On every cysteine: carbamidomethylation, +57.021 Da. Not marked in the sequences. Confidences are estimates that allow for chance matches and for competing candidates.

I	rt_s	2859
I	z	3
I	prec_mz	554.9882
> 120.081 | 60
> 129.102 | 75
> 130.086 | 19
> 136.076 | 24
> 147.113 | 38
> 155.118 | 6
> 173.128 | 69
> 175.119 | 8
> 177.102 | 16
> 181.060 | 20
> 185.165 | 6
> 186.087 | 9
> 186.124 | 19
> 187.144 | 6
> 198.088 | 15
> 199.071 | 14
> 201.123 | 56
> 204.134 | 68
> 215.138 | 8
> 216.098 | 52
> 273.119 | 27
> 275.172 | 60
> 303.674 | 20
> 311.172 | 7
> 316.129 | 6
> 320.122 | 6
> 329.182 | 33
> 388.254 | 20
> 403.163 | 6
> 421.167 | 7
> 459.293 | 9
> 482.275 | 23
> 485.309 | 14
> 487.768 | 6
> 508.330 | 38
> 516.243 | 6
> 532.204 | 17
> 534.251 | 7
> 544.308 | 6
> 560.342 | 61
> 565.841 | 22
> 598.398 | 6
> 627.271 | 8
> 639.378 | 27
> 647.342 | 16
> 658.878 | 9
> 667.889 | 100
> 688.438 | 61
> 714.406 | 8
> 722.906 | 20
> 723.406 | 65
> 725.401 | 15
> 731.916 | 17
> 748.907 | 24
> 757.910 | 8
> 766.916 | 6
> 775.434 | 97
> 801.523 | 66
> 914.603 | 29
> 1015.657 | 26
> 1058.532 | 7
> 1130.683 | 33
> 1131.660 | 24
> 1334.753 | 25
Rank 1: ISQGFDTLLKTALAGK
Certainty: very strong, 99%
Theoretical neutral mass: 1661.9352 Da; Precursor mass error: +4.5 ppm; Bond coverage: 15 of 15; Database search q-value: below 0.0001; Measured neutral mass: 1661.943 Da
What each peak is: immonium F 120.081, y1-H2O 129.102, y1-NH3 130.086, y1 147.113, a2 173.128, int. QG 186.087, y2-H2O 186.124, int. TL-CO 187.144, int. SQ-H2O 198.088, b2 201.123, y2 204.134, int. TL 215.138, int. SQ 216.098, int. SQG 273.119, y3 275.172, b3-H2O 311.172, int. GFD 320.122, b3 329.182, y4 388.254, y5 459.293, y10++ 508.330, b5-NH3 516.243, y6 560.342, y11++ 565.841, y12++ 639.378, y13-H2O++ 658.878, y13++ 667.889, y7 688.438, y14-H2O++ 722.906, y14-NH3++ 723.406, y14++ 731.916, y15-NH3++ 766.916, y15++ 775.434, y8 801.523, y9 914.603, y10 1015.657, y11 1130.683

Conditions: Sample source (organism): Burkholderia sp. H5.7(2011). The proteins had been digested by trypsin. MS instrument: Q Exactive.